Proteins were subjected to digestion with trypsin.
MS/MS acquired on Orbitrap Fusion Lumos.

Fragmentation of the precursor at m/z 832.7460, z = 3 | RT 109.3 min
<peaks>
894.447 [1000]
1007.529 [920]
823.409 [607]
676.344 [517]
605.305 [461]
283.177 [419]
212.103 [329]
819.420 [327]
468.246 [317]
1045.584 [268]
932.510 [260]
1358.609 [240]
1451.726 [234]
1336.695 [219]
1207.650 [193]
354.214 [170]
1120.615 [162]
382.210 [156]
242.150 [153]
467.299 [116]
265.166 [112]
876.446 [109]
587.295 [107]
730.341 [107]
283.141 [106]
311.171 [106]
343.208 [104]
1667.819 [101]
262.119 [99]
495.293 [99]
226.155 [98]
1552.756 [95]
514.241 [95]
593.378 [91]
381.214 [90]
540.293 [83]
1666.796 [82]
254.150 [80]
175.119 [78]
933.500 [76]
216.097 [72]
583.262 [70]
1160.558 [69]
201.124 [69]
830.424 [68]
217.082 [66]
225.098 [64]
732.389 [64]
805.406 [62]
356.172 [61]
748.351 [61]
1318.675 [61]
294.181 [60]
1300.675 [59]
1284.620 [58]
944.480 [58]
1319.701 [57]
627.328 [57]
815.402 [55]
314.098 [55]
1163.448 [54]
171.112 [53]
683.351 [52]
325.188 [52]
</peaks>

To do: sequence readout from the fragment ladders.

At charge 3+, a precursor m/z of 832.7460 gives a neutral mass of 2495.216 Da.

Starting from water plus a proton (19.018), the y series reads from the C-terminus:
y2 294.181: +275.163 = a mass that would fit F + K
y3 381.214: +87.033 = S
y4 468.246: +87.032 = S
y5 605.305: +137.059 = H
y6 676.344: +71.039 = A
y7 823.409: +147.065 = F
y8 894.447: +71.038 = A
y9 1007.529: +113.082 = L/I
y10 1120.615: +113.086 = L/I
y11 1207.650: +87.035 = S
y12 1336.695: +129.045 = E
y13 1451.726: +115.031 = D
y14 1552.756: +101.030 = T
y15 1666.796: +114.040 = N
Last y -> MH+ (whole peptide): 829.43 = a gap, left open

b series (read from the N-terminus; start 1.007, a proton):
b(n) 212.103: +211.096 = a mass that would fit N + P
b(n) 311.171: +99.068 = V
b(n) 382.210: +71.039 = A
b(n) 495.293: +113.083 = L/I
b(n) 683.351: +188.058 = a mass that would fit G + M
b(n) 830.424: +147.073 = F
b(n) 944.480: +114.056 = N
b(n) 1160.558: +216.078 = a mass that would fit D + T, or E + S

So far the sequence reads [gap 211.096]VAL[gap 188.058]FNTDESLLAFAHSS[gap 275.163], with masses in place of the unread parts. Mass does not tell L from I, so L stands for either.

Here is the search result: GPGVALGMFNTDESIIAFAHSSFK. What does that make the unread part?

211.096: GPG, 211.096 by calculation
188.058: GM, 188.062 by calculation
275.163: FK, 275.163 by calculation
Calculated mass 2495.215 Da; observed 2495.216 Da.

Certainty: confident, 99%
Matched peaks: internal VA 171.112 | internal SI 201.124 | b3 212.103 | internal NT 216.097 | internal TD 217.082 | internal HS 225.098 | internal ALG 242.150 | internal PGV 254.150 | internal FN 262.119 | a4 283.177 | y2 294.181 | b4 311.171 | internal PGVA 325.188 | a5 354.214 | internal FAH 356.172 | y3 381.214 | b5 382.210 | a6 467.299 | y4 468.246 | b6 495.293 | y5-H2O 587.295 | y5 605.305 | y6 676.344 | b8 683.351 | y7-H2O 805.406 | y7 823.409 | b9 830.424 | y8-H2O 876.446 | y8 894.447 | b10 944.480 | y9 1007.529 | y10 1120.615 | b12 1160.558 | y11 1207.650 | y12-H2O 1318.675 | y12 1336.695 | b14-H2O 1358.609 | y13 1451.726 | y14 1552.756 | y15 1666.796